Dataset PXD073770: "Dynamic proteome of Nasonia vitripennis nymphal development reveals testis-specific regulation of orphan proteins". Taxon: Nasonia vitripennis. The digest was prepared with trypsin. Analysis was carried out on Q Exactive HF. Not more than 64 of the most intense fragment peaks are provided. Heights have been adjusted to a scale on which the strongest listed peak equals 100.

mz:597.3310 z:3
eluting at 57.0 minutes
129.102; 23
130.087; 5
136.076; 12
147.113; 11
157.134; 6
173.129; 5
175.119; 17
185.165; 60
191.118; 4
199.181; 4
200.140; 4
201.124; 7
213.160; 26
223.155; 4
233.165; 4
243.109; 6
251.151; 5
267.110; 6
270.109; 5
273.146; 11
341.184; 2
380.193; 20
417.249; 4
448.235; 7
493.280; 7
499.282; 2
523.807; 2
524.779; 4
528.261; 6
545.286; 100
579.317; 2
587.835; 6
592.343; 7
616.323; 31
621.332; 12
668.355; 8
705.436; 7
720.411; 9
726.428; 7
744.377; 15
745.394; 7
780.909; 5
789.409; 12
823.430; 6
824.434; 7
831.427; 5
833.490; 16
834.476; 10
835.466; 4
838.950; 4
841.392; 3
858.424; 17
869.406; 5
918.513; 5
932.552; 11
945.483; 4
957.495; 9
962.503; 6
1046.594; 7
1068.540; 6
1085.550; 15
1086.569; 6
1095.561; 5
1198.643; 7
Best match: LVIEHIQVNQAPC(cam)LR [secure, 99%]
Monoisotopic mass: 1788.9669 Da
Share of listed intensity explained: 70%
Bonds covered: 12 of 14
Protein: Large ribosomal subunit protein uL22 (100118206, A0A7M7HJN3)
Protein's organism: Nasonia vitripennis
Precursor neutral mass: 1788.971 Da
Stretches of unproven order: I3-E4, C13-L14
Interpreted peaks: 175.12 -> y1+; 185.17 -> a2+; 213.16 -> b2+; 223.16 -> internal-HI-CO; 243.11 -> internal-NQ; 251.15 -> internal-HI; 267.11 -> internal-EH; 273.15 -> y4++; 380.19 -> internal-IEH; 417.25 -> b7++; 448.24 -> y3+; 493.28 -> internal-IEHI; 523.81 -> b9++; 528.26 -> y4-NH3+; 545.29 -> y4+; 579.32 -> b10-NH3++; 587.84 -> b10++; 592.34 -> b5+; 616.32 -> y5+; 668.36 -> y11++; 705.44 -> b6+; 744.38 -> y6+; 780.91 -> y13-NH3++; 789.41 -> y13++; 833.49 -> b7+; 838.95 -> y14++; 841.39 -> y7-NH3+; 858.42 -> y7+; 932.55 -> b8+; 957.50 -> y8+; 1046.59 -> b9+; 1068.54 -> y9-NH3+; 1085.55 -> y9+; 1198.64 -> y10+